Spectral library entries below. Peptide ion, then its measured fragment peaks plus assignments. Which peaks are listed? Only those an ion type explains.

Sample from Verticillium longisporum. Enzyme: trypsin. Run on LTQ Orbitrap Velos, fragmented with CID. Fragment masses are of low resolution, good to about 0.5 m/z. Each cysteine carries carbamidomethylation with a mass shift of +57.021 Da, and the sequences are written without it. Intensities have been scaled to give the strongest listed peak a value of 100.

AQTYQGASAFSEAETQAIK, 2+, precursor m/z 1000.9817
331.4 : 10 (y3)
560.4 : 21 (y5)
574.3 : 13 (b5-H2O)
592.3 : 13 (b5)
689.5 : 25 (y6)
702.5 : 15 (b7-H2O)
720.4 : 17 (b7)
760.5 : 41 (y7)
761.6 : 10 (y7 isotope)
769.6 : 9 (y15 2+)
789.4 : 23 (b8-H2O)
807.4 : 9 (b8)
851.2 : 25 (y16 2+)
860.4 : 24 (b9-H2O)
878.4 : 20 (b9)
889.5 : 26 (y8)
901.6 : 42 (y17 2+)
976.5 : 96 (y9)
977.6 : 36 (y9 isotope)
992.2 : 8 (parent-H2O 2+)
1025.5 : 14 (b10)
1112.4 : 8 (b11)
1123.5 : 85 (y10)
1124.5 : 31 (y10 isotope)
1194.5 : 51 (y11)
1195.7 : 22 (y11 isotope)
1241.4 : 16 (b12)
1281.5 : 100 (y12)
1282.6 : 37 (y12 isotope)
1312.4 : 9 (b13)
1352.7 : 25 (y13)
1353.7 : 13 (y13 isotope)
1392.7 : 8 (y14-NH3)
1409.7 : 88 (y14)
1410.7 : 40 (y14 isotope)
1423.6 : 11 (b14-H2O)
1441.5 : 19 (b14)
1537.7 : 30 (y15)
1538.8 : 15 (y15 isotope)
1542.4 : 14 (b15)
1670.5 : 15 (b16)
1700.6 : 7 (y16)
1701.5 : 8 (y16 isotope)
1741.7 : 11 (b17)
1854.7 : 17 (b18)
1855.6 : 12 (b18 isotope)
Chance of being right: 99%